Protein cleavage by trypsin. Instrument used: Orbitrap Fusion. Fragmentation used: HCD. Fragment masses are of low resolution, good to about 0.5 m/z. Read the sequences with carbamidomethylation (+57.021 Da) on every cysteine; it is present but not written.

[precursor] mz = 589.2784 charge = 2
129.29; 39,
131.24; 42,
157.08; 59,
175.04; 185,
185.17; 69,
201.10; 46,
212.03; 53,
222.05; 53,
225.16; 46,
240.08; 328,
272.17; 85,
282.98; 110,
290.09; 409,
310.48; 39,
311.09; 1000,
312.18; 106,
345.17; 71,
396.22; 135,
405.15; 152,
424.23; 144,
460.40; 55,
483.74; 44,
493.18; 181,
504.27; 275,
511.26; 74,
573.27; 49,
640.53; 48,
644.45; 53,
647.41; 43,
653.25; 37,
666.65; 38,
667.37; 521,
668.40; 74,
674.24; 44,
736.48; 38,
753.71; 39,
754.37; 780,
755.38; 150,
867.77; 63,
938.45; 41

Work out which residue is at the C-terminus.
Arginine (R)

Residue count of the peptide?
The peptide has 10 residues.

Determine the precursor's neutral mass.
1176.542 Da; that is (m/z − 1.00728) times 2.

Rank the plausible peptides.
[Gln->pyro-Glu]-QQALSYVDDR
Confidence: very high

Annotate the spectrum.
  157.08 y1-H2O
  175.04 y1
  212.03 a2
  222.05 b2-H2O
  240.08 b2
  272.17 y2-H2O
  290.09 y2
  311.09 b3
  396.22 a4
  405.15 y3
  424.23 b4
  493.18 b5-H2O
  504.27 y4
  511.26 b5
  667.37 y5
  668.40 y5 isotope
  674.24 b6
  736.48 y6-H2O
  754.37 y6
  938.45 y8

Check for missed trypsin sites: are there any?
The peptide contains none.

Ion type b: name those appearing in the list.
b2, b3, b4, b5 and b6.

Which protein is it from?
DUF883 domain-containing protein (KEC54_08935, A0AAX3WLT6), residues 49 to 58 (other genes whose proteins hold it: 2).

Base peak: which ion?
That's b3 at m/z 311.09, in other words the first 3 residues (QQA), charge 1+.